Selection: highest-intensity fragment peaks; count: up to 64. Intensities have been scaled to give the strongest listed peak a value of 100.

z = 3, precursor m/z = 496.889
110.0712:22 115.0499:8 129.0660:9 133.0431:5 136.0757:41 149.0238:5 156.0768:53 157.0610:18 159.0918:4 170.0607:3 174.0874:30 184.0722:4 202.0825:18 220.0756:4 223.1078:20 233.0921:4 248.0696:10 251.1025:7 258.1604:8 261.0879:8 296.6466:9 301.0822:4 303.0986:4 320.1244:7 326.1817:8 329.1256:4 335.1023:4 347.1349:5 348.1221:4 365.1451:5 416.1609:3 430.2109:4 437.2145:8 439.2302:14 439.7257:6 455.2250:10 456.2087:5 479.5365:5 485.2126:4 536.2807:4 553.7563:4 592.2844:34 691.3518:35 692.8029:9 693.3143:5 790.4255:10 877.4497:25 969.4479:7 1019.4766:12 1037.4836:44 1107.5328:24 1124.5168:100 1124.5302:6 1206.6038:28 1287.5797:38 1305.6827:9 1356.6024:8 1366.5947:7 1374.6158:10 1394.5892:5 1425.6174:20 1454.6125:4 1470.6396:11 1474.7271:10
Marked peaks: 1124.52 [y10], 156.08 [y1], 1037.48 [y9], 136.08 [imm. Y], 1287.58 [y11], 691.35 [y6], 592.28 [y5], 174.09 [a2], 877.45 [y8], 110.07 [imm. H], 223.11 [SY-CO internal], 202.08 [b2], 439.23 [y8++], 1019.48 [y9-H2O], 248.07 [SC[Carbamidomethyl] internal], 455.23 [y4], 790.43 [y7], 1374.62 [y12], 296.65 [y5++], 326.18 [y3], 437.21 [y4-H2O], 1356.60 [y12-H2O], 251.10 [SY internal], 347.13 [b3-H2O], 133.04 [imm. C(cam)], 365.15 [b3], 348.12 [b3-NH3], 335.10 [SC[Carbamidomethyl]S internal], 553.76 [y10-H2O++], 233.09 [SY-H2O internal], 220.08 [SC[Carbamidomethyl]-CO internal], 184.07 [b2-H2O]
Leading candidate: NSYSC[Carbamidomethyl]SVVHEGLH 0.99
Molecular formula: C62H93N19O22S
Theoretical neutral mass: 1487.6463 Da
Bonds covered: 11 of 12
Observed mass: 1487.645 Da
Order taken from the database: G11-L12

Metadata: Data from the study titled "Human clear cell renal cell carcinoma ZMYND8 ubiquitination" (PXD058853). Species sampled: Homo sapiens. The study asks how the ubiquitin ligase adaptor SPOP modifies ZMYND8 in clear cell renal cell carcinoma and drives mTOR inhibitor resistance. For this dataset, tagged ZMYND8 was co-expressed with ubiquitin and SPOP in 293T cells and immunopurified (anti-HA or anti-Flag) to map ubiquitination sites. Sample conditions: strain: HEK293T; material: cell lysate immunoprecipitate; genotype: overexpression of tagged ZMYND8, ubiquitin and SPOP. The digesting enzyme was trypsin. Instrument for these spectra: LTQ Orbitrap Elite. Fragment peaks have been charge-reduced to 1+ wherever their charge could be determined.